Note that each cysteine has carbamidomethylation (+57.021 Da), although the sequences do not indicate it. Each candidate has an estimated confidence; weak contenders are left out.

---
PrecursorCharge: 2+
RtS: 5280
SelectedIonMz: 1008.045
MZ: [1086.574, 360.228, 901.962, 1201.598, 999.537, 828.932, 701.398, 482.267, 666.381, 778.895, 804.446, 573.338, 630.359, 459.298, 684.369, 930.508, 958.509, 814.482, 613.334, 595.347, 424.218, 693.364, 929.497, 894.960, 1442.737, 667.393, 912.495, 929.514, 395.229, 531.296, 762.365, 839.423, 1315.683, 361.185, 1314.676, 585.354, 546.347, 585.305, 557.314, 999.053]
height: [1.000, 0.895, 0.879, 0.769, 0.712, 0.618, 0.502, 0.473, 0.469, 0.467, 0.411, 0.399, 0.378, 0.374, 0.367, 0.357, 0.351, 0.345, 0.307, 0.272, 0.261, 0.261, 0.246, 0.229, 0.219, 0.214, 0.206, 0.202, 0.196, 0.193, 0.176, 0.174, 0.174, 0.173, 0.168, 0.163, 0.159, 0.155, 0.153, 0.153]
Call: VLFVNGAIDPWHALSFTK [high]
Chemical formula: C97H143N23O24 | Theoretical neutral mass: 2014.0676 Da | Matched intensity: 74% | Bonds covered: 13 of 17 | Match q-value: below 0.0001 | Neutral mass: 2014.075 Da | Stretches of unproven order: P10-H12, F16-K18
Matched peaks: b3 360.228; internal FVN 361.185; y3 395.229; b4 459.298; y4 482.267; b5 573.338; y5 595.347; b6-NH3 613.334; b6 630.359; y6 666.381; b7-NH3 684.369; y12^2+ 693.364; b7 701.398; y14^2+ 778.895; b8 814.482; y16^2+ 901.962; b9-NH3 912.495; b9 929.514; y17^2+ 958.509; parent-NH3^2+ 999.537; y9 1086.574; y10 1201.598; y11 1314.676; y11 iso1 1315.683; y13 1442.737

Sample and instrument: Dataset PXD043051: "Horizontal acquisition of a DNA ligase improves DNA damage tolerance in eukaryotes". This one is from Adineta vaga. Conditions of this sample: material: whole animal soluble protein extract. The digest was prepared with trypsin. The peptides were measured on timsTOF Pro.